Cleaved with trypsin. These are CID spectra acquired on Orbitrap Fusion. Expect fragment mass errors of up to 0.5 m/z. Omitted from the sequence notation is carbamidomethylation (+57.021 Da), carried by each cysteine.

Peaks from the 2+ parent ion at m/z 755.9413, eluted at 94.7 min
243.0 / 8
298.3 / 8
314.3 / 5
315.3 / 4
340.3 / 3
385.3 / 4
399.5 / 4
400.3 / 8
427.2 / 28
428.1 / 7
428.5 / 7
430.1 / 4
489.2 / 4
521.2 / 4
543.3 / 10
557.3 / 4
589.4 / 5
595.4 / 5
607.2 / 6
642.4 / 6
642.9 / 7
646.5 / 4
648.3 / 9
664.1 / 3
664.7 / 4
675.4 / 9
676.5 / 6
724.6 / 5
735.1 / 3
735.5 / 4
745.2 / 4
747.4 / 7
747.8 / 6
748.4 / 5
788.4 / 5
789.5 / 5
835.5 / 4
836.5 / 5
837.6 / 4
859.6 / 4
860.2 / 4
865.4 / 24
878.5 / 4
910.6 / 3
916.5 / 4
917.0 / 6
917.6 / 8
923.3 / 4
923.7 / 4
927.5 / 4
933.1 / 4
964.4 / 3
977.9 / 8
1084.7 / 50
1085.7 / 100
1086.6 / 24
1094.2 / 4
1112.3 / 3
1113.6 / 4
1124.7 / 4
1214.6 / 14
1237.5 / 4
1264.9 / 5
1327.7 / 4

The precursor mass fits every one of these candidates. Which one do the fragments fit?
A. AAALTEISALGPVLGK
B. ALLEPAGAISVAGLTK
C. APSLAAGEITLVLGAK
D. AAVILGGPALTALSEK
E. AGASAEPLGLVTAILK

Option B, ALLEPAGAISVAGLTK. For the b and y ions, the match counts are 2 for A, 15 for B, 0 for C, 2 for D and 1 for E.

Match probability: 99%
Labelled peaks: y12 (1084.7), b4 (427.2), y12++ (543.3), y7 (675.4), b3 (298.3), y4-H2O (400.3), b4 isotope (428.1), y8 (788.4), b9 (836.5), b6 (595.4), y10 (916.5), b10 (923.7), a4 (399.5), y5 (489.2), y9 (859.6), y14++ (664.1)